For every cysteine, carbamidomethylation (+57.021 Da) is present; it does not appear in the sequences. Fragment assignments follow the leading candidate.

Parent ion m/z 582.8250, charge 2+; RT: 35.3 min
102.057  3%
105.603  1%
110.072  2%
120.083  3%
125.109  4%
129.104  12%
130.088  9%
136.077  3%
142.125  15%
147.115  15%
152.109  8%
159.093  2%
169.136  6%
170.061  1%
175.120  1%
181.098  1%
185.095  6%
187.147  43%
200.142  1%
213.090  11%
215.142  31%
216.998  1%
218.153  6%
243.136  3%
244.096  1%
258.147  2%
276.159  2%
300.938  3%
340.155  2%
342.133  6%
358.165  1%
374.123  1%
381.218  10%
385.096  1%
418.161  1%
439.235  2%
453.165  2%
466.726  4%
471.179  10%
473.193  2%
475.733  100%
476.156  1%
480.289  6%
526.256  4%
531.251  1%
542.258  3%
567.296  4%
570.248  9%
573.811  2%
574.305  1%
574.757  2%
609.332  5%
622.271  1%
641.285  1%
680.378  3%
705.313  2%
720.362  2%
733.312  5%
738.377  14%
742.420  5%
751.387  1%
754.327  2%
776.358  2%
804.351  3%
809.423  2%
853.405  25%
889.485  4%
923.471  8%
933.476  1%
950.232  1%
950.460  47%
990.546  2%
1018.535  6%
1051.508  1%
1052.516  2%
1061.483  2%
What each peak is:
147.115 y1
276.159 y2
215.142 b2
742.420 b6
889.485 b7
1018.535 b8
129.104 y1-H2O
130.088 y1-NH3
258.147 y2-H2O
933.476 y7-NH3
187.147 a2
574.305 prec-NH3^2+
102.057 imm. E
120.083 imm. F
Candidate sequences: {"TIIREEFEK": "95%"}
Modified residues: none | Formula: C52H85N13O17 | Calculated monoisotopic mass: 1163.6186 Da | Intensity explained: 26% | Precursor neutral mass: 1163.635 Da
Probably mixed in: LTPDEEVYAK [z=2] - y2 218.153, y3 381.218, y4 480.289, y5 609.332, y6 738.377, y7 853.405, y8 950.460, y9 1051.508

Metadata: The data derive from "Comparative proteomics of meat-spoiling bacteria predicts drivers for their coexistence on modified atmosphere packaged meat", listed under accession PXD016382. Conditions of this sample: material: bacterial cells; medium: meat simulation medium; time: exponential growth phase. The digestion used trypsin. Run on Q Exactive HF-X, fragmented with HCD.